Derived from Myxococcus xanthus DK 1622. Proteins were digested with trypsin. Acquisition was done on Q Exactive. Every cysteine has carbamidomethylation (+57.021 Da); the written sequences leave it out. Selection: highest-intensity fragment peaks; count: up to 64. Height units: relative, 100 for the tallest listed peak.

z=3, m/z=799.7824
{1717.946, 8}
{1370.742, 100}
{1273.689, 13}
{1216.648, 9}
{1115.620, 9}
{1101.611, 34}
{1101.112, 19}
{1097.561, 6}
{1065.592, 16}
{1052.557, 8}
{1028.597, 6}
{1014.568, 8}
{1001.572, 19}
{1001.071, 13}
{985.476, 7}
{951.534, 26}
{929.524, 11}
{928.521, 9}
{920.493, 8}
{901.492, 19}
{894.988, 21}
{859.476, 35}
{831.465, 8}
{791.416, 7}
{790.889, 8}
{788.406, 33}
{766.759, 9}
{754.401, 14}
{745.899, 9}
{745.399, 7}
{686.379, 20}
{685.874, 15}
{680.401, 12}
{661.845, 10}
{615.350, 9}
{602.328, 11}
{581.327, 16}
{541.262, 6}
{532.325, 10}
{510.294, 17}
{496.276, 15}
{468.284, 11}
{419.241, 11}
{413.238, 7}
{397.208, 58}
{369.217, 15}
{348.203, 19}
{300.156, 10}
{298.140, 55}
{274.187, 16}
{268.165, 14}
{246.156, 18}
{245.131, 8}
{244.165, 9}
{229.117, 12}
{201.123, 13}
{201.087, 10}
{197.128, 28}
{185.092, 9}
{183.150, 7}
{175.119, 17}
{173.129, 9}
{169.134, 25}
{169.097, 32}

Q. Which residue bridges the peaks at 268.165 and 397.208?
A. The spacing comes out at 129.043. That corresponds to glutamate (E), residue mass 129.043.

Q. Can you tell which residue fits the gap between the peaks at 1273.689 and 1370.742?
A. With a residue mass of 97.053, proline (P) matches the gap of 97.053.

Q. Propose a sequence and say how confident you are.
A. VPAEVLAPLHPGTTLLWQVEAR [0.99]

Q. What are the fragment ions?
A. int(PA) = 169.097, a2 = 169.134, y1 = 175.119, b2 = 197.128, int(AE) = 201.087, int(EV-CO) = 201.123, int(EV) = 229.117, y2 = 246.156, b3 = 268.165, int(PAE) = 298.140, int(AEV) = 300.156, int(PLH) = 348.203, a4 = 369.217, b4 = 397.208, int(AEVL) = 413.238, int(APLH) = 419.241, a5 = 468.284, b5 = 496.276, int(PAEVL) = 510.294, int(PAEVLA) = 581.327, y5 = 602.328, b7 = 680.401, y12++ = 685.874, y12++ M+1 = 686.379, y13-H2O++ = 745.399, y13-NH3++ = 745.899, y13++ = 754.401, y21+++ = 766.759, y6 = 788.406, y15++ = 859.476, y16++ = 894.988, y7 = 901.492, y17++ = 951.534, y18++ = 1001.071, y18++ M+1 = 1001.572, y8 = 1014.568, y19++ = 1065.592, y20++ = 1101.112, y20++ M+1 = 1101.611, y9 = 1115.620, y11 = 1273.689, y12 = 1370.742, y15 = 1717.946